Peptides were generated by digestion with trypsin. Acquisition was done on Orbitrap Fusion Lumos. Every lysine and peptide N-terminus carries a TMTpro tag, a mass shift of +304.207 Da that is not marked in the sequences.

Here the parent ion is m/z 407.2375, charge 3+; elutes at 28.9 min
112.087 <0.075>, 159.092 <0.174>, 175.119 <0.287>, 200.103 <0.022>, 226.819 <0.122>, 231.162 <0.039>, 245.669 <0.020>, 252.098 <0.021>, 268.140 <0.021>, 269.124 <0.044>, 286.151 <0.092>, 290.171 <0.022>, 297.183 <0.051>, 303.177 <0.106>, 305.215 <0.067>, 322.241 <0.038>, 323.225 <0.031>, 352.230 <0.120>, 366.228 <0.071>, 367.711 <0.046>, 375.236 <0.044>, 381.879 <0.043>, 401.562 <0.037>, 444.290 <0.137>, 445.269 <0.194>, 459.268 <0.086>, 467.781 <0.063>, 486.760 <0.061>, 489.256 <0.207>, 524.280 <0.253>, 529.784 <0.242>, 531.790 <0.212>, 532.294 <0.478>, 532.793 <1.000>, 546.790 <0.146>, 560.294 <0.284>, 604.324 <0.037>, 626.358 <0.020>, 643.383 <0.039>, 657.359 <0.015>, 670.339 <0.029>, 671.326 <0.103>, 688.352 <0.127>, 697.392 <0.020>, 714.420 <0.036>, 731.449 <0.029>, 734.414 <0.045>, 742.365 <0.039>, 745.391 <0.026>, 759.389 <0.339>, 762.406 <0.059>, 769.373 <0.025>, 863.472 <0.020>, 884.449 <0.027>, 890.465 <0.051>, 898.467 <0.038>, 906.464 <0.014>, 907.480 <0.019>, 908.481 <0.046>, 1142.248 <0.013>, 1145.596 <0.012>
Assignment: RAQAWQR
ID confidence: 99%
Runners-up: -
Modified residues: only the fixed ones | Elemental formula: C47[13C]7H87N17[15N]2O13 | Mass error: +0.0 ppm | Share of listed intensity explained: 36% | Observed mass: 1218.691 Da
Labelled peaks:
y1 +R 175.119
y2 +Q 303.177
y3 +W 489.256
y4 +A 560.294
y5 +Q 688.352
y6 +A 759.389
b1++ +R 231.162
b4 +AQA 731.449
b4++ 366.228
b5++ +W 459.268
y2-NH3 286.151
y5-NH3 671.326
y6-NH3 742.365
b3-NH3 643.383
b4-NH3 714.420
p-NH3+++ 401.562
immonium R-NH3 112.087
immonium W 159.092
intact tag 305.215